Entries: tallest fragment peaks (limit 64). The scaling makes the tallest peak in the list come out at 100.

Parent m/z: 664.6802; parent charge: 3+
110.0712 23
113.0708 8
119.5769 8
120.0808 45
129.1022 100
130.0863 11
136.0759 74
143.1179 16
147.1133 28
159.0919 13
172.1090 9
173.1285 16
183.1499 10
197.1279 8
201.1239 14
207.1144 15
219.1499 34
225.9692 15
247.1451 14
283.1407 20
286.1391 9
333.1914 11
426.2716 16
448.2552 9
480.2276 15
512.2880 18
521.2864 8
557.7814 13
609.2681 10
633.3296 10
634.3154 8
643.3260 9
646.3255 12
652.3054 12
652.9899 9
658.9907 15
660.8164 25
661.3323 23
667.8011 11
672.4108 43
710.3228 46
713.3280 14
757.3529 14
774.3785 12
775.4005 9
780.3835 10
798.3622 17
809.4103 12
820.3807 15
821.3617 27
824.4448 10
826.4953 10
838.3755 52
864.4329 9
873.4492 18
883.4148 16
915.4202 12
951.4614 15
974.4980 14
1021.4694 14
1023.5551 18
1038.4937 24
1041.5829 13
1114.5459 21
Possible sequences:
1) FVKPVTPGQSLQTEM[+15.9949]WK | secure, 99%
Modifications: oxidation on M15
Calculated mass: 1991.0186 Da
Mass error: +0.1 ppm
Explained intensity: 64%
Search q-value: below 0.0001
Protein match: Peroxisomal multifunctional enzyme type 2 (hsd17b4, A0A2U9BSZ8)
Protein positions: 561-577
Protein's organism: Scophthalmus maximus
Observed mass: 1991.019 Da
Residues the ladder does not order: F1-V2, P4-T6, P7-G8
Peaks accounted for:
m/z 129.10: y1-H2O+
m/z 838.38: y6+
m/z 710.32: y5+
m/z 120.08: Imm-F
m/z 672.41: b6+
m/z 219.15: a2+
m/z 147.11: y1+
m/z 821.36: y6-NH3+
m/z 660.82: y11++
m/z 1038.49: y8+
m/z 283.14: internal PGQ
m/z 873.45: y15++
m/z 1023.56: b10-H2O+
m/z 512.29: b10-H2O++
m/z 426.27: internal KPVT
m/z 173.13: internal VT-CO
m/z 820.38: y6-H2O+
m/z 951.46: y7+
m/z 480.23: y3+
m/z 974.50: y8-CH4SO+
m/z 247.15: b2+
m/z 201.12: internal VT
m/z 1021.47: y8-NH3+
m/z 1041.58: b10+
m/z 159.09: Imm-W
m/z 809.41: y14++
m/z 652.31: y11-NH3++
m/z 774.38: y6-CH4SO+
m/z 333.19: y2+
m/z 130.09: y1-NH3+
m/z 826.50: b8+
m/z 609.27: y4+
m/z 864.43: y15-H2O++
m/z 521.29: b10++
m/z 197.13: internal PV

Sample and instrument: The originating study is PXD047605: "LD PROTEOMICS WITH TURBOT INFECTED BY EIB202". Sample from Scophthalmus maximus. Sample conditions: material: liver lipid droplets; time: 48 hours post-injection; treatment: PBS injection (control). The proteins were cleaved with trypsin. The instrument in this experiment was Q Exactive HF; ions were fragmented by HCD.